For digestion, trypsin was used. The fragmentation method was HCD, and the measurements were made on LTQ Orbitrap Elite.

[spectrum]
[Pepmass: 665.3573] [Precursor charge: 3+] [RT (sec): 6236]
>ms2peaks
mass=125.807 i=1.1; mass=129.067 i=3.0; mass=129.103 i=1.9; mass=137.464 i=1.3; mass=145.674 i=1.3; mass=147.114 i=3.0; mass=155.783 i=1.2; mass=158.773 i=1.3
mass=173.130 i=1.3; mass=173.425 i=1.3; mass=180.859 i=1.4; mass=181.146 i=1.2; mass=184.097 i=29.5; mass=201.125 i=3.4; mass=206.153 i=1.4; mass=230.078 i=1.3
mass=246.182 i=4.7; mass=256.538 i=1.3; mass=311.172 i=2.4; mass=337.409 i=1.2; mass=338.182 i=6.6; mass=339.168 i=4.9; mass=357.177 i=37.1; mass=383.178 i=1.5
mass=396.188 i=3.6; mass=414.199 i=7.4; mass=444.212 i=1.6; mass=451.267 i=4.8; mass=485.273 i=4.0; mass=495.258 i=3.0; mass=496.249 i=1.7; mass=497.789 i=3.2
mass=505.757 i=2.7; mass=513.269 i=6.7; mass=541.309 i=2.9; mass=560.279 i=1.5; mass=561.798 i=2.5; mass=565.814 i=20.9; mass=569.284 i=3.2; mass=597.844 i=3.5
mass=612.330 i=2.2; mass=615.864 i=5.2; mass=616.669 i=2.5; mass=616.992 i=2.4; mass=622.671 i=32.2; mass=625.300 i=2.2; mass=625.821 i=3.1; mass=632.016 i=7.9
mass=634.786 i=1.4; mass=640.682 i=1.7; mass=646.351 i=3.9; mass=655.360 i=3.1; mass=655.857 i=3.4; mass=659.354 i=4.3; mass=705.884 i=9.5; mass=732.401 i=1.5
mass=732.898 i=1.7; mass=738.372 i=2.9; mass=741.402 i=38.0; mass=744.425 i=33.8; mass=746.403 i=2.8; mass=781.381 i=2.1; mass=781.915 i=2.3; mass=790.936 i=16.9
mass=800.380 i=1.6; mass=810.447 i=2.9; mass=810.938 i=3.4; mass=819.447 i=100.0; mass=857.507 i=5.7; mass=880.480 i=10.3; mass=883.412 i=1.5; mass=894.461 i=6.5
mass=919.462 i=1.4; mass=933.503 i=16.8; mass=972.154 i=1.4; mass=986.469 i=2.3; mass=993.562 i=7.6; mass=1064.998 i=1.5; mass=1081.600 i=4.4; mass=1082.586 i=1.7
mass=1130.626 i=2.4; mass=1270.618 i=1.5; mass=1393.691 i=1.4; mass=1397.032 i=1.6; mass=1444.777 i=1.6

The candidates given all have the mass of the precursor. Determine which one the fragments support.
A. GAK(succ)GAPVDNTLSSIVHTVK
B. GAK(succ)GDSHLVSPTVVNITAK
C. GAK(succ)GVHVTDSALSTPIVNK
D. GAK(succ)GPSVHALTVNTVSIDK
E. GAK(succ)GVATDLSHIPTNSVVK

E, that is, GAK(succ)GVATDLSHIPTNSVVK. Matched b and y fragment ions: 8 for A, 7 for B, 9 for C, 7 for D and 22 for E.

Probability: 0.99
Peak labels: 819.447 is y16++ | 741.402 is y14++ | 357.177 is b3 | 744.425 is y7 | 622.671 is y17+++ | 790.936 is y15++ | 933.503 is y17++ | 705.884 is y13++ | 414.199 is b4 | 513.269 is b5 | 338.182 is int(LSH) | 857.507 is y8 | 339.168 is b3-H2O | 451.267 is int(LSHI) | 246.182 is y2 | 1081.600 is y10 | 659.354 is parent-H2O+++ | 485.273 is a5 | 646.351 is y12-H2O++ | 396.188 is b4-H2O | 597.844 is y11++ | 201.125 is int(LS) | 655.857 is y12++ 13C | 810.938 is y16-NH3++ | 569.284 is b11++ | 497.789 is y9++ | 625.821 is b12++ | 655.360 is y12++ | 495.258 is b5-H2O | 129.067 is b2 | 147.114 is y1 | 541.309 is y10++ | 810.447 is y16-H2O++ | 129.103 is y1-H2O | 732.898 is y14-NH3++ | 800.380 is b8 | 560.279 is b11-H2O++ | 732.401 is y14-H2O++ | 173.130 is y3++